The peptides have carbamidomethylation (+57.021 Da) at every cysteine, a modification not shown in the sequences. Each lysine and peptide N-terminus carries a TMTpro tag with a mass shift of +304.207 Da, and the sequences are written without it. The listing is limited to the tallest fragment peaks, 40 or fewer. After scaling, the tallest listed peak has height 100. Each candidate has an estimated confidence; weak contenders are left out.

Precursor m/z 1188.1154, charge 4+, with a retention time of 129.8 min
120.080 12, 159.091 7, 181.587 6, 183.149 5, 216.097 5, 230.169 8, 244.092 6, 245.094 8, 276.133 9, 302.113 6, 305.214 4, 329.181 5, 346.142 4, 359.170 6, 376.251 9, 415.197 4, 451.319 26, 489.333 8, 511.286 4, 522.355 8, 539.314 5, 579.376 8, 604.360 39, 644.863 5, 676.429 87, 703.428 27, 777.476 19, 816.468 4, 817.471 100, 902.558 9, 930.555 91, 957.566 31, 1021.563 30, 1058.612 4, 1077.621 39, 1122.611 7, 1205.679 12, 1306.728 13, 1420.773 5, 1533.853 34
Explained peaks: 120.08 F immonium; 159.09 W immonium; 216.10 internal-TN; 244.09 internal-NE; 245.09 internal-PM(+15.99); 276.13 internal-FQ; 302.11 internal-WD; 305.21 tag ion; 329.18 internal-TNL; 346.14 internal-TPM(+15.99); 376.25 b1; 415.20 internal-IWD; 451.32 y1; 489.33 b2; 511.29 y7++; 522.36 y2; 579.38 y3; 604.36 b3; 676.43 y4; 703.43 b4; 777.48 y5; 817.47 b5; 902.56 a6; 930.56 b6; 957.57 y7-CH4SO; 1021.56 y7; 1058.61 y8-CH4SO; 1077.62 b7; 1122.61 y8; 1205.68 b8; 1306.73 b9; 1420.77 b10; 1533.85 b11
Match: ALDVNIFQTNLVASGANESEIYIWDLNNFATPM(+15.99)TPGAK (prob. 0.90)
Modified residues: oxidation on M33 | Elemental formula: C201[13C]14H332N48[15N]4O66S | Explained intensity: 95% | Taxon: Mus musculus

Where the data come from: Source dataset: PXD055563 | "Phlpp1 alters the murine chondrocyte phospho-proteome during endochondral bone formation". This sample is of Mus musculus origin. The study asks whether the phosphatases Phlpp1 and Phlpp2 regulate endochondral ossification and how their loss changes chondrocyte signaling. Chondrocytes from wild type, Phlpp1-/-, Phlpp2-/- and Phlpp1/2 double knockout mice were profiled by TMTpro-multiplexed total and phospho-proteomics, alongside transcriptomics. Recorded for this sample: material: chondrocytes; extract: total protein (unenriched); fraction: 11. Enzymatic digestion was performed using trypsin. The peptides were measured on Orbitrap Fusion Lumos.